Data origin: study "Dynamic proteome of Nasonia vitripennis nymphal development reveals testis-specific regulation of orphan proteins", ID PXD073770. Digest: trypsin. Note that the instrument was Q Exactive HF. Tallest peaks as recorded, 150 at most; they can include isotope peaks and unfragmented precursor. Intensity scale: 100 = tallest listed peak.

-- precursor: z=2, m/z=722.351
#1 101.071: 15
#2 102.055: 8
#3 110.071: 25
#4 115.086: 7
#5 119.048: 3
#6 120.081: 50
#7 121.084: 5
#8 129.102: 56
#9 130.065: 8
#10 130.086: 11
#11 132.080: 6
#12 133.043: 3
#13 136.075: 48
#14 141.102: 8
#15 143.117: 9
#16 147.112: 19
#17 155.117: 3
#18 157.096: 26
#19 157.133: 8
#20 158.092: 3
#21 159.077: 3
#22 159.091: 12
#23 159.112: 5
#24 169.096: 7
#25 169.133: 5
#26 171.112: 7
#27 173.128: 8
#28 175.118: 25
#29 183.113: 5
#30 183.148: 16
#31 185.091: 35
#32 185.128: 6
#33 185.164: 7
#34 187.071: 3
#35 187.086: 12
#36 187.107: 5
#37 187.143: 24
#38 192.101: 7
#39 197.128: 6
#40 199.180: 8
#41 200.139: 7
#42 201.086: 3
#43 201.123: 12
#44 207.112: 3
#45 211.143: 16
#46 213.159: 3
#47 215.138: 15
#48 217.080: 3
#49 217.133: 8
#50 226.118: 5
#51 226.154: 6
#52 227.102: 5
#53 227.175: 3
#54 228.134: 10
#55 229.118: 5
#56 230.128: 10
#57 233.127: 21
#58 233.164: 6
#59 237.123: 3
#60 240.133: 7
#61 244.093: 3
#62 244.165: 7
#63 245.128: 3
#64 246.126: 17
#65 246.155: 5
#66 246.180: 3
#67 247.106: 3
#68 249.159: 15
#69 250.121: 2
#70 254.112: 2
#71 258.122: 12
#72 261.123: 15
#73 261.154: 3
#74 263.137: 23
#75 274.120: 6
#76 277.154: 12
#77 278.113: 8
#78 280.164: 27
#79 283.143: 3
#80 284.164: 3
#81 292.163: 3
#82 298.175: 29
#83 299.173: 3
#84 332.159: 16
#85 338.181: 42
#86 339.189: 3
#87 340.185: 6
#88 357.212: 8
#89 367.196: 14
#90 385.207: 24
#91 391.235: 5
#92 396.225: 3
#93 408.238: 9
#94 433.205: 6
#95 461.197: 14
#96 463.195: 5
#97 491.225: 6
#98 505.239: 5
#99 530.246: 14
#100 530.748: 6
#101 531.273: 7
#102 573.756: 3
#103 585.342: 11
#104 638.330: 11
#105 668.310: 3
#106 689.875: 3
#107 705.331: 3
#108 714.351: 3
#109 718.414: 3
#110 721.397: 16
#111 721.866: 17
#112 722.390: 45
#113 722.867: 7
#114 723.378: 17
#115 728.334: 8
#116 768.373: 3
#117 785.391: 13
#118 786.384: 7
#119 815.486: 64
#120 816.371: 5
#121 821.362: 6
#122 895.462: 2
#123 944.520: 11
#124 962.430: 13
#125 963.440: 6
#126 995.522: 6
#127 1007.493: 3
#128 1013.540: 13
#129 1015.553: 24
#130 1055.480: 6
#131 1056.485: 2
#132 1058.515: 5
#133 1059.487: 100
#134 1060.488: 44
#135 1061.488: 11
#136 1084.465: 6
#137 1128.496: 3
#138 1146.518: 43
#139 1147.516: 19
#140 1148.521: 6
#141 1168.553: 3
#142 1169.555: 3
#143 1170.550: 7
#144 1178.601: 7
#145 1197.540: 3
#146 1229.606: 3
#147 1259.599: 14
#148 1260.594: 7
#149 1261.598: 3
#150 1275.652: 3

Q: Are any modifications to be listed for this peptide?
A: Modifications to report: none.

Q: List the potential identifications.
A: SPLSPFSFQDYR 0.99

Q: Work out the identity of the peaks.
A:
101.071,imm. Q
120.081,imm. F
121.084,imm. F+i
136.075,imm. Y
157.096,a2
158.092,y1-NH3
175.118,y1
185.091,b2
280.164,b3-H2O
298.175,b3
332.159,internal-SPF
338.181,y2
357.212,a4
367.196,b4-H2O
385.207,b4
530.246,y8(2+)
530.748,y8(2+)+i
728.334,y5
962.430,y7
963.440,y7+i
1059.487,y8
1060.488,y8+i
1061.488,y8+2i
1146.518,y9
1147.516,y9+i
1148.521,y9+2i
1259.599,y10
1260.594,y10+i
1261.598,y10+2i

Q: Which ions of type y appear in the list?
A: y1, y2, y5, y7, y8, y9 and y10.

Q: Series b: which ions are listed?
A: b2, b3 and b4.

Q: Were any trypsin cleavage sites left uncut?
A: It has none.